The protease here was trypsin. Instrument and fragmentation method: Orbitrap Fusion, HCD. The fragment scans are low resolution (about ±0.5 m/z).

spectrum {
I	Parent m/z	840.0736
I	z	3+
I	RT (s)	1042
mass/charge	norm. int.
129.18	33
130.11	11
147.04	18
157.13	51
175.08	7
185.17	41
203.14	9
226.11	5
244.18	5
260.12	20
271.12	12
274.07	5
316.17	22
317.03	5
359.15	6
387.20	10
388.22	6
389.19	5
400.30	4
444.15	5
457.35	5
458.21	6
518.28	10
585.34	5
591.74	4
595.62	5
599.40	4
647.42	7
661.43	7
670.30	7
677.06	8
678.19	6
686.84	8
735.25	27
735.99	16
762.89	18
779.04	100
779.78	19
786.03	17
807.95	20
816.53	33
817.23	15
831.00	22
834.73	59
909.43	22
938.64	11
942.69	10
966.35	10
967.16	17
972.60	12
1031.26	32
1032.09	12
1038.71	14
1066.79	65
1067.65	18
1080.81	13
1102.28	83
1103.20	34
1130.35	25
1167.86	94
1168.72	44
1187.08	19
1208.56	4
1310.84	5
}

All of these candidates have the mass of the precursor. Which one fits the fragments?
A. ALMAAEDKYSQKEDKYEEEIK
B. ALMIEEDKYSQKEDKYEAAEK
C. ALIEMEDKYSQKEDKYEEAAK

(A)
The counts of b and y ions that match are 23 for A, 8 for B and 6 for C.

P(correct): 99%
Identified fragments: 129.18 [y1-18] | 147.04 [y1] | 157.13 [a2] | 185.17 [b2] | 260.12 [y2] | 316.17 [b3] | 359.15 [a4] | 387.20 [b4] | 458.21 [b5] | 518.28 [y4] | 591.74 [y9(2+)] | 735.25 [y18(3+)] | 779.04 [y19(3+)] | 816.53 [y20(3+)] | 909.43 [y14(2+)] | 938.64 [y7] | 966.35 [y15(2+)] | 1031.26 [y16(2+)] | 1066.79 [y17(2+)] | 1102.28 [y18(2+)] | 1130.35 [b19(2+)] | 1167.86 [y19(2+)] | 1208.56 [b11] | 1310.84 [y10]